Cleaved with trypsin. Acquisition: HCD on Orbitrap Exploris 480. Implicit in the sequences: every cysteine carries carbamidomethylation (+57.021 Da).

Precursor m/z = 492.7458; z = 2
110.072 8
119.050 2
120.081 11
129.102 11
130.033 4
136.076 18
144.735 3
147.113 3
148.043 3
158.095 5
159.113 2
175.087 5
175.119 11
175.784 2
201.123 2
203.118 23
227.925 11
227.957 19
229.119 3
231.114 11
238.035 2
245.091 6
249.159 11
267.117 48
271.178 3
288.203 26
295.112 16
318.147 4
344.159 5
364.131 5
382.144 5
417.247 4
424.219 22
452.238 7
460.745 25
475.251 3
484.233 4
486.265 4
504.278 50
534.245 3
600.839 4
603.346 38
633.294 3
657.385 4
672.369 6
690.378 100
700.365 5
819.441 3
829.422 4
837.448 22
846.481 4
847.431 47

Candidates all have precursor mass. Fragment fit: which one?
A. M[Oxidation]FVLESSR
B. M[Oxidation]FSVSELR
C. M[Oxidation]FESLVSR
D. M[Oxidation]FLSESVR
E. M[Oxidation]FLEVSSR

It's B: M[Oxidation]FSVSELR. Matched b and y fragment ions: 4 for A, 9 for B, 4 for C, 4 for D and 4 for E.

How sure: 99%
Fragment matches:
175.12	y1
288.20	y2
417.25	y3
504.28	y4
603.35	y5
690.38	y6
837.45	y7
295.11	b2
382.14	b3
158.10	y1-17
271.18	y2-17
486.27	y4-18
672.37	y6-18
819.44	y7-18
231.11	b2-64
318.15	b3-64
364.13	b3-18
267.12	a2
460.75	parent-64(2+)
484.23	parent-17(2+)
120.08	immonium F